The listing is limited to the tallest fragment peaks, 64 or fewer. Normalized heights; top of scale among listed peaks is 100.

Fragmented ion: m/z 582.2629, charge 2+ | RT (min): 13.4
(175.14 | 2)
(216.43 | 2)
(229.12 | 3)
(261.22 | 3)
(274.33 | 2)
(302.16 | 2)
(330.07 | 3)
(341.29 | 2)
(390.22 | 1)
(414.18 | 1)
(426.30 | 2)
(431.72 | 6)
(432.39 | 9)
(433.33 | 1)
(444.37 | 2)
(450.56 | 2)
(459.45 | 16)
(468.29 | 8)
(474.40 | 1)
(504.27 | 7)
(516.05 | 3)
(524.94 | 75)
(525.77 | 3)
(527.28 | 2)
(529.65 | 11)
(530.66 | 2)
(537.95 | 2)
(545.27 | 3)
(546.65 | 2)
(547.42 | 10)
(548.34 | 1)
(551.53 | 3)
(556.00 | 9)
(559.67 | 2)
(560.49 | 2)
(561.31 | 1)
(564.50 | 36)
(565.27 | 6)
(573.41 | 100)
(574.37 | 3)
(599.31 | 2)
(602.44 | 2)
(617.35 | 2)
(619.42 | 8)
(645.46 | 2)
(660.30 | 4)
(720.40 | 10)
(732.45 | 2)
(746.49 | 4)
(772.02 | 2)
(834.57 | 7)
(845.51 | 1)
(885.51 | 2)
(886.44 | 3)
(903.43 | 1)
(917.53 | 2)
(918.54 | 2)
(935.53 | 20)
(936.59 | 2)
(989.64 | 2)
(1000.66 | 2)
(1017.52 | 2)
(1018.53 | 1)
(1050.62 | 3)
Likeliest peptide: LDTNTDNENK
Confidence in the match: almost certain
PTMs: none
Error: +0.9 ppm
Intensity explained: 47%
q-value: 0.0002
Taxon: Bacillus subtilis
Measured neutral mass: 1162.511 Da
Stretches of unproven order: N7-E8, N9-K10
Assigned peaks:
b2	229.12
y2	261.22
a3	302.16
b3	330.07
b4-H2O	426.30
y8-H2O++	459.45
y8++	468.29
y4	504.27
b5	545.27
p-H2O++	573.41
y5	619.42
b6	660.30
y6	720.40
y7	834.57
b8-NH3	886.44
y8-H2O	917.53
y8-NH3	918.54
y8	935.53
y8 13C	936.59
y9	1050.62

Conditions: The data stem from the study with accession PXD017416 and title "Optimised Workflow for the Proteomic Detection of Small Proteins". Sample origin: Bacillus subtilis subsp. subtilis str. 168. Protease used: trypsin. Fragmented by CID. Fragment m/z values are accurate only to about 0.5.